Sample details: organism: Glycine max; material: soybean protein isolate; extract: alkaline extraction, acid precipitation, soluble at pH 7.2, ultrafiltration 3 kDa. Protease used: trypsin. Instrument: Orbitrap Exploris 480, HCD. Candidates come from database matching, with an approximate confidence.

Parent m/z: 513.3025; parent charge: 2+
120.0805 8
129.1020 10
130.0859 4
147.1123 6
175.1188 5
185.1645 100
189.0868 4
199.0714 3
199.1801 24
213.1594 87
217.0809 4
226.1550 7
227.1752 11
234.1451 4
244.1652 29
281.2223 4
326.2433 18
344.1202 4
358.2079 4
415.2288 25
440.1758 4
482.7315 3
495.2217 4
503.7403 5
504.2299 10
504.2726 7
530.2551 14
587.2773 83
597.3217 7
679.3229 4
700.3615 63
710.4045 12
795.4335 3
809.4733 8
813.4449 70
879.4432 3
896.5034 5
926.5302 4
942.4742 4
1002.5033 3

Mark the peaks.
y1-H2O: 129.1020
y1-NH3: 130.0859
y1: 147.1123
a2: 185.1645
internal II-CO: 199.1801
b2: 213.1594
y2-H2O: 226.1550
internal II: 227.1752
y2: 244.1652
b3: 326.2433
internal GDGN: 344.1202
y3: 358.2079
y4: 415.2288
y5: 530.2551
y6: 587.2773
y7: 700.3615
y8-H2O: 795.4335
y8: 813.4449
y9: 926.5302

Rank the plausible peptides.
VIILGDGNPK (99%)